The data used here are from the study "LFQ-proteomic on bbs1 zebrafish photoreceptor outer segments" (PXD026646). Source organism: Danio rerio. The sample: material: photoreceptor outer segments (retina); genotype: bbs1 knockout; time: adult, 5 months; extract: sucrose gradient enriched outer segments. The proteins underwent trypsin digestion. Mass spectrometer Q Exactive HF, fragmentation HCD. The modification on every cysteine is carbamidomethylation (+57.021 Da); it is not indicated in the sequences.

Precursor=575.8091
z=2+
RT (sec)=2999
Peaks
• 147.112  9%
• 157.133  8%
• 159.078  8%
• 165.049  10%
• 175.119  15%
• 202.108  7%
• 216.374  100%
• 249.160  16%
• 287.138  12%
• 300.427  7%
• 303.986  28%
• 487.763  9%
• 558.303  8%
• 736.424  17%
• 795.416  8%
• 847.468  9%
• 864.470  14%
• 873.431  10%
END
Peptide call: TGQQTVEFLK
Posterior probability: 0.90
Other candidates: none close
Error: +0.6 ppm
Bond coverage: 4 of 9
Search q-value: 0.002
Source protein: Large ribosomal subunit protein bL9m (mrpl9, A8E5P5)
Location: 146-155
Observed mass: 1149.604 Da
Order not shown by the fragments: T1-G2, T5-L9
Annotation: 147.112 y1, 159.078 b2, 287.138 b3, 487.763 y8-H2O++, 736.424 y6, 847.468 y7-NH3, 864.470 y7